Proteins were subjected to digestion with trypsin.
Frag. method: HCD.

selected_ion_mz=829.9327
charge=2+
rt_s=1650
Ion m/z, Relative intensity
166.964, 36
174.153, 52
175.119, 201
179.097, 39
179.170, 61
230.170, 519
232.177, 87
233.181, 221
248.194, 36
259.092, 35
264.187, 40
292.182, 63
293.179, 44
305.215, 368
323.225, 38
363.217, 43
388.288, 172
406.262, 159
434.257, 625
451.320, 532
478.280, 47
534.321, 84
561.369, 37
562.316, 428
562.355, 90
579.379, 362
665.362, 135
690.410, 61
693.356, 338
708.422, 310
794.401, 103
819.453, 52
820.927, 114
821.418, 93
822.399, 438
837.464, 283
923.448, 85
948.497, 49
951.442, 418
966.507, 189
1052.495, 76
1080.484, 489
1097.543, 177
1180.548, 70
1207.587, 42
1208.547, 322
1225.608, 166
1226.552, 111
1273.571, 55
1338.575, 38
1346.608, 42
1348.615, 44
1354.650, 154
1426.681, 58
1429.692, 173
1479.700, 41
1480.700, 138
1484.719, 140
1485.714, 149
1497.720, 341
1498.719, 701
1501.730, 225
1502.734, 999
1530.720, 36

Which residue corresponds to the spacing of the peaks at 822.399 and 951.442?
Observed difference: 129.043. Matching residue: glutamate (E). Residue mass: 129.043.

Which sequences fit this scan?
(tmtpro)-EQMEEEQK(tmtpro) (0.99)

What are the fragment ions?
y1 451.32, y2 579.38, y3 708.42, y4 837.46, y5 966.51, y6 1097.54, y7 1225.61, b1 434.26, b2 562.32, b3 693.36, b4 822.40, b5 951.44, b6 1080.48, b7 1208.55, y2-H2O 561.37, y2-NH3 562.36, y3-H2O 690.41, y4-H2O 819.45, y5-H2O 948.50, y7-H2O 1207.59, a1 406.26, a2 534.32, a3 665.36, a4 794.40, a5 923.45, a6 1052.50, a7 1180.55, prec-H2O^2 820.93, prec-NH3^2 821.42, EE internal 259.09, tag ion 305.22